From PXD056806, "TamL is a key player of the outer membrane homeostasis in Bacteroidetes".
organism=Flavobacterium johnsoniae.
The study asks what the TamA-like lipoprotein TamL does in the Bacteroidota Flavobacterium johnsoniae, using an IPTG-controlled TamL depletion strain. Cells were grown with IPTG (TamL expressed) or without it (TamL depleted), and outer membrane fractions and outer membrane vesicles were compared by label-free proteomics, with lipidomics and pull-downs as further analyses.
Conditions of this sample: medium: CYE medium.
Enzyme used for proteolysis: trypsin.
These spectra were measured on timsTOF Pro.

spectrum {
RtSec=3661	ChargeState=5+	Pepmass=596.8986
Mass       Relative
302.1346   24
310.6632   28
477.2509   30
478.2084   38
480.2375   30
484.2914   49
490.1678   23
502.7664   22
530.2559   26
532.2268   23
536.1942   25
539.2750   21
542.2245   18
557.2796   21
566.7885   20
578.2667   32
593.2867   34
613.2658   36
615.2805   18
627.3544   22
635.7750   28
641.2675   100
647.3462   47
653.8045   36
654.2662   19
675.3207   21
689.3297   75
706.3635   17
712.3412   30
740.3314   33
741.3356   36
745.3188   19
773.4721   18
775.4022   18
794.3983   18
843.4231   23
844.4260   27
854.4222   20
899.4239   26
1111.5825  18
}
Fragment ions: 478.2084 -> b5, 484.2914 -> y4, 566.7885 -> y10²⁺, 593.2867 -> p-H2O⁵⁺, 641.2675 -> b6, 647.3462 -> y5, 689.3297 -> y12-NH3²⁺, 712.3412 -> a7, 740.3314 -> b7, 794.3983 -> y14-NH3²⁺, 843.4231 -> b16²⁺
Hits:
#1 APHDGYVINANHSPIVYEGDAIYHISK, probability 90%
Chemical formula: C135H198N36O41 | Precursor error: +1.7 ppm | Bonds covered: 7 of 26 | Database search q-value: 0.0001 | Observed mass: 2979.457 Da | Order not shown by the fragments: A1-G5, I8-V16, E18-I22, H24-K27